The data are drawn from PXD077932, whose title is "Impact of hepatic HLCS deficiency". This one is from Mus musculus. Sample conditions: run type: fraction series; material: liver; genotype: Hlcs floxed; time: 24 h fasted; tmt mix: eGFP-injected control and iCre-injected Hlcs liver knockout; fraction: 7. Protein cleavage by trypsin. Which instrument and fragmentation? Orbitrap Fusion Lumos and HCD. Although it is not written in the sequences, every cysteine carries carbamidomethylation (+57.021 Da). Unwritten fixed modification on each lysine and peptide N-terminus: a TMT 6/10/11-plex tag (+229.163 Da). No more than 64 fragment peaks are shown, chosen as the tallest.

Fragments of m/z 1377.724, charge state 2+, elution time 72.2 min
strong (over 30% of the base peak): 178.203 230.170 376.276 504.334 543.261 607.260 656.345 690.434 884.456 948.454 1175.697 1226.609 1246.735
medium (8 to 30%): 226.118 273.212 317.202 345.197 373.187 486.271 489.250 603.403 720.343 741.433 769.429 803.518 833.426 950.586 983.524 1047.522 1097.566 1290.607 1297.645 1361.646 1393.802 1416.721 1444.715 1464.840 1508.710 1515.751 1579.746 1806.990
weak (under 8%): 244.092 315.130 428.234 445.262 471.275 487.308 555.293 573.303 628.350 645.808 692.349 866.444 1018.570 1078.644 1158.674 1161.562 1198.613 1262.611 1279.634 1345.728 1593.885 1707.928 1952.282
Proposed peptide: DM(ox)DLIDVNEAFAPQFLSVQK
Probability correct: 99%
Could also be: none
Modified residues: oxidation on M2
Chemical formula: C118[13C]8H198N26[15N]2O38S
Monoisotopic mass: 2753.4352 Da
Share of listed intensity explained: 89%
Cleavages seen: 18 of 19
Protein's organism: Mus musculus
Precursor neutral mass: 2753.433 Da
Residues the ladder does not order: M2-D3
Peak labels:
ion	m/z
int(PQ)	226.118
cleaved tag	230.170
int(NE)	244.092
int(NEA)	315.130
a(1)	317.202
b(1)	345.197
int(PQF)	373.187
y(1)	376.276
b(2)-CH4SO	428.234
int(PQFL)	486.271
y(2)-NH3	487.308
y(2)	504.334
b(3)-CH4SO	543.261
int(PQFLS)	573.303
y(3)	603.403
b(3)	607.260
b(4)-CH4SO	656.345
y(4)	690.434
a(4)	692.349
b(4)	720.343
b(5)-CH4SO	769.429
y(5)	803.518
b(5)	833.426
b(6)-CH4SO	884.456
b(6)	948.454
y(6)	950.586
b(7)-CH4SO	983.524
b(7)	1047.522
y(7)	1078.644
b(8)-CH4SO	1097.566
y(8)-NH3	1158.674
b(8)	1161.562
y(8)	1175.697
b(9)-CH4SO	1226.609
y(9)	1246.735
a(9)	1262.611
b(9)	1290.607
b(10)-CH4SO	1297.645
precursor-CH4SO++	1345.728
b(10)	1361.646
y(10)	1393.802
b(11)-CH4SO	1444.715
y(11)	1464.840
b(11)	1508.710
b(12)-CH4SO	1515.751
b(12)	1579.746
y(12)	1593.885
y(13)	1707.928
y(14)	1806.990